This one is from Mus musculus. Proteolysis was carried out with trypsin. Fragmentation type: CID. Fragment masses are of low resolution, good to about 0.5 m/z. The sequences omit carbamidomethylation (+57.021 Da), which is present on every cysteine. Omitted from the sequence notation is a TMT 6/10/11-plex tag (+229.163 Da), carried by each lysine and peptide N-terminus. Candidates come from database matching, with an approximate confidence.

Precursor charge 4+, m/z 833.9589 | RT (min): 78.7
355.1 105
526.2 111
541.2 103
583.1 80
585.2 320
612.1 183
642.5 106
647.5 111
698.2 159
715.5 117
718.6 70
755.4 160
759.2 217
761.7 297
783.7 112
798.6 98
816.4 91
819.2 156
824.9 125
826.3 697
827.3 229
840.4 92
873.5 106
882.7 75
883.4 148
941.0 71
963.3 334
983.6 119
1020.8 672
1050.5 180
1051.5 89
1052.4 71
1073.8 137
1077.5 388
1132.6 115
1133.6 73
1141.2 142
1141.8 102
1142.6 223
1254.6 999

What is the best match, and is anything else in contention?
NIQLQPEQLDCGAAHLQHPLTILQPLR
How sure: 99%

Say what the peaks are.
y7 840.4 | y9 1050.5 | y13^2 783.7 | y14^2 819.2 | y16^2 883.4 | y17^2 963.3 | y17^3 642.5 | y18^2 1020.8 | y19^2 1077.5 | y19^3 718.6 | y20^2 1141.2 | y22^2 1254.6 | b3 585.2 | b4 698.2 | b5 826.3 | b17^2 1073.8 | b18^2 1141.8 | b18^3 761.7 | b23^3 941.0 | b24^3 983.6 | b5 13C 827.3 | y9 13C 1051.5

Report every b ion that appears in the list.
b3, b4, b5, b17, b18, b23 and b24.

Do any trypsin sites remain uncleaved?
Zero missed sites.

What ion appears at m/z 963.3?
m/z 963.3 is assigned as y17^2, that is, the last 17 residues (CGAAHLQHPLTILQPLR), charge 2+.